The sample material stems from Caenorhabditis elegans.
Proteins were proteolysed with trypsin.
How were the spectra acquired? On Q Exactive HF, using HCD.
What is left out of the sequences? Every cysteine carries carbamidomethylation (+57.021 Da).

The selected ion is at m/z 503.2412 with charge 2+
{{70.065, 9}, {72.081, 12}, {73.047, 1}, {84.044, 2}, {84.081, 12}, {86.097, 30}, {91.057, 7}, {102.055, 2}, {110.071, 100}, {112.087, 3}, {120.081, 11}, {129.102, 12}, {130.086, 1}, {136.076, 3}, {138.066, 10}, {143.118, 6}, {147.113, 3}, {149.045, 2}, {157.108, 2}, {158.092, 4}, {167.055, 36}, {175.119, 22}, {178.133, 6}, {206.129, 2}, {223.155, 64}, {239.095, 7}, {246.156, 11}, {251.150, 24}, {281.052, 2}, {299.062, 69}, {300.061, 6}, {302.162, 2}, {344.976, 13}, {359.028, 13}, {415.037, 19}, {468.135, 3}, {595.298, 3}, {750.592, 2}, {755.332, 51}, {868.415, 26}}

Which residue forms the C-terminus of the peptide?
It is arginine (R).

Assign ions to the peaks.
86.097	immonium L/I
110.071	immonium H
112.087	immonium R-NH3
120.081	immonium F
157.108	y1-H2O
158.092	y1-NH3
175.119	y1
223.155	a2
251.150	b2
468.135	internal CCF
595.298	y4
755.332	y5
868.415	y6

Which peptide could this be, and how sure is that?
HICCFIR - high

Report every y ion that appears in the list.
y1, y4, y5 and y6.

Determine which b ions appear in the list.
b2.